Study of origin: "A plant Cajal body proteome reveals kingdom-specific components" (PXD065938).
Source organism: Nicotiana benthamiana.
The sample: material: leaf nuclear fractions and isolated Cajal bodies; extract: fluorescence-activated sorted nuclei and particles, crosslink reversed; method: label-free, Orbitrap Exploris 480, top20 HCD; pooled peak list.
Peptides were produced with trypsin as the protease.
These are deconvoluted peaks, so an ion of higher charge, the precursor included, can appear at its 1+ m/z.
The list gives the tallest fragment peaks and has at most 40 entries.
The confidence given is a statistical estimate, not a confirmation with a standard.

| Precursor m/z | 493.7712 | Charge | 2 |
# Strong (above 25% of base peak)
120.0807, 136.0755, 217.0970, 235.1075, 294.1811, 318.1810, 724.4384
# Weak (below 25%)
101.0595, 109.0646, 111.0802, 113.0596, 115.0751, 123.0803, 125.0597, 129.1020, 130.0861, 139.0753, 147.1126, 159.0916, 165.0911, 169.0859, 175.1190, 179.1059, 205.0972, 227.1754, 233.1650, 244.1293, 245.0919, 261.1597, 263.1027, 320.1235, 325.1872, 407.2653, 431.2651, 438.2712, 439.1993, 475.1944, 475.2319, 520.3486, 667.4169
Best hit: [+42.0106]-GYGFILFK
Reliability: 80%
Alternative assignments: none
Identified fragments:
* 120.0807 = immonium F
* 129.1020 = y1-H2O
* 130.0861 = y1-NH3
* 136.0755 = immonium Y
* 147.1126 = y1
* 205.0972 = int(GF)
* 227.1754 = int(IL)
* 233.1650 = int(FI-CO)
* 235.1075 = a2
* 245.0919 = b2-H2O
* 261.1597 = int(FI)
* 263.1027 = b2
* 294.1811 = y2
* 318.1810 = int(GFI)
* 320.1235 = b3
* 407.2653 = y3
* 431.2651 = int(GFIL)
* 520.3486 = y4
* 667.4169 = y5
* 724.4384 = y6